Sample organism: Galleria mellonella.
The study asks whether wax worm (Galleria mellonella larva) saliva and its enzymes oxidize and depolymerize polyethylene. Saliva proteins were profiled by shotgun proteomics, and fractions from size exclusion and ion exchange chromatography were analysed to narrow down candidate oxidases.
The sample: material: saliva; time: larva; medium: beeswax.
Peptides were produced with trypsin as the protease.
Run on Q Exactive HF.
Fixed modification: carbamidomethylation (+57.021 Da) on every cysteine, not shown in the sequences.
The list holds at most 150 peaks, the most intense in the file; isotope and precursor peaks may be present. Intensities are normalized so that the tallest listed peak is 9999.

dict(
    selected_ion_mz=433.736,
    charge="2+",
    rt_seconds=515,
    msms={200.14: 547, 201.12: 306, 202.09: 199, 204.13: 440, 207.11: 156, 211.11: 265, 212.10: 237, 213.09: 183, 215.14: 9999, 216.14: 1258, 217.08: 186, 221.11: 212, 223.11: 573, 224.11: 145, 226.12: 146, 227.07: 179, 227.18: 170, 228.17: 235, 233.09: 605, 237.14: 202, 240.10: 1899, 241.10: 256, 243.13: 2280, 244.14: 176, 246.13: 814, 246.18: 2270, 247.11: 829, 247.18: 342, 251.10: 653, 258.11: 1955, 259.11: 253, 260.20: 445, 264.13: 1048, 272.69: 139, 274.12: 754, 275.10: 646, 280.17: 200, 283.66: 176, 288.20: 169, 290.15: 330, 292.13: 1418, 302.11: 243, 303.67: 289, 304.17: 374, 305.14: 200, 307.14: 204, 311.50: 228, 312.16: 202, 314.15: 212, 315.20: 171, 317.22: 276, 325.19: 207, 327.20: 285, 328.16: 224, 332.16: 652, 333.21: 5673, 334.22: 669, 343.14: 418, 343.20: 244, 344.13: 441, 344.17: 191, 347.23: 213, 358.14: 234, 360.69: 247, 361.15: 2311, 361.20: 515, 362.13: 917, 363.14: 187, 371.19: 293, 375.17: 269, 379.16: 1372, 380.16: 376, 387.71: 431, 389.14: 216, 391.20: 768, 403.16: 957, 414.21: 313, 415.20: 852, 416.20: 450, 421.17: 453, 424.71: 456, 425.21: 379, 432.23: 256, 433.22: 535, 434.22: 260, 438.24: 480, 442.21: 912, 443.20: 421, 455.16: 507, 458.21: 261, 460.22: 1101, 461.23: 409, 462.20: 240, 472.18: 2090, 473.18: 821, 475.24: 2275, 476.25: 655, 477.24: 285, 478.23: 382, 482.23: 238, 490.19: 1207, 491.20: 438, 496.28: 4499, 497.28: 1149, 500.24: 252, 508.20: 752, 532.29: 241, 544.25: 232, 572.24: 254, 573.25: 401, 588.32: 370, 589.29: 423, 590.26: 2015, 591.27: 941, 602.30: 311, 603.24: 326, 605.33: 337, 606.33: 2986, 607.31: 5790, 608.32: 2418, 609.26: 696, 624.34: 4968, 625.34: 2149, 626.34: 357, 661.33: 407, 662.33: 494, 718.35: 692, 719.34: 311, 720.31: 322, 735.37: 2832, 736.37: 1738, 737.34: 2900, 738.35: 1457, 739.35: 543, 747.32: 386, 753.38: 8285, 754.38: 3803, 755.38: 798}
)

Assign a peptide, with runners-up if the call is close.
LEQYSVK, very strong, 98%

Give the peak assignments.
mz,ion
246.18,y2
333.21,y3
496.28,y4
624.34,y5
753.38,y6
243.13,b2
371.19,b3
228.17,y2-H2O
315.20,y3-H2O
606.33,y5-H2O
607.31,y5-NH3
303.67,y5-H2O^2
735.37,y6-H2O
215.14,a2
343.20,a3
223.11,internal YS-CO
233.09,internal YS-H2O
240.10,internal EQ-H2O
251.10,internal YS
258.11,internal EQ
264.13,internal QY-CO
292.13,internal QY
361.15,internal QYS-H2O
379.16,internal QYS
403.16,internal EQY-H2O
421.17,internal EQY
478.23,internal QYSV
508.20,internal EQYS
216.14,a2 isotope
224.11,internal YS-CO isotope
241.10,internal EQ-H2O isotope
244.14,b2 isotope
247.18,y2 isotope
259.11,internal EQ isotope
334.22,y3 isotope
497.28,y4 isotope
608.32,y5-NH3 isotope
625.34,y5 isotope
626.34,y5 2nd isotope
736.37,y6-H2O isotope
754.38,y6 isotope
755.38,y6 2nd isotope